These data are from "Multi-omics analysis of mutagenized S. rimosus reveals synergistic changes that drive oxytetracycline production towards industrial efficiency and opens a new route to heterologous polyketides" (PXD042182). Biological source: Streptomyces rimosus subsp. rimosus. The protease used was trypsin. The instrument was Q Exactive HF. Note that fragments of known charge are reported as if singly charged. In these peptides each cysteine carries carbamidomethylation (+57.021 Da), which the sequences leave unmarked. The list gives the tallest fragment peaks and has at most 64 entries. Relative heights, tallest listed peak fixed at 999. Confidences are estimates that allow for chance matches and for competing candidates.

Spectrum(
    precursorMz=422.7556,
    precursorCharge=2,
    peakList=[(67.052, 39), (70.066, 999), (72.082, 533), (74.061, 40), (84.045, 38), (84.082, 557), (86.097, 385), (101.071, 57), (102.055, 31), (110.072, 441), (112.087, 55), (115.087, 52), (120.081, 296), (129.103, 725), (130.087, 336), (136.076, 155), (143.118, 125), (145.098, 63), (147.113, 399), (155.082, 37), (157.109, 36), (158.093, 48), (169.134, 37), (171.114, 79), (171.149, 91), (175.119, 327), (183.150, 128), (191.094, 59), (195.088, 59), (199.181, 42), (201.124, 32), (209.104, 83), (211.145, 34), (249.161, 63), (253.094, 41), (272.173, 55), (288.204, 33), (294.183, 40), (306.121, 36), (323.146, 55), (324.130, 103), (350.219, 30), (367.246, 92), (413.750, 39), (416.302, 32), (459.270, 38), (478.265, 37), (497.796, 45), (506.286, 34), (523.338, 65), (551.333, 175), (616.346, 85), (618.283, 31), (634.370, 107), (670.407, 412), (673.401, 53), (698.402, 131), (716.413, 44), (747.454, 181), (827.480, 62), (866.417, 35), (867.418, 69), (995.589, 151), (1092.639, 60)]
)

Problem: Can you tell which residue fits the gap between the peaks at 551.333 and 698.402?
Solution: Spacing 147.069 -> phenylalanine (F), residue mass 147.068.

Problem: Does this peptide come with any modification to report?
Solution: Nope.

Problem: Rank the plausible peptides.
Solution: PLRPSFK
Probability correct: 0.95
Competing matches: -

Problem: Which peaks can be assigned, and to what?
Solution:
* 147.113 = y1
* 294.183 = y2
* 478.265 = y4
* 634.370 = y5
* 747.454 = y6
* 211.145 = b2
* 367.246 = b3
* 551.333 = b5
* 698.402 = b6
* 129.103 = y1-H2O
* 130.087 = y1-NH3
* 350.219 = b3-NH3
* 183.150 = a2
* 523.338 = a5
* 670.407 = a6
* 413.750 = parent-H2O++
* 70.066 = imm P
* 84.082 = imm K-NH3
* 86.097 = imm L/I
* 112.087 = imm R-NH3
* 120.081 = imm F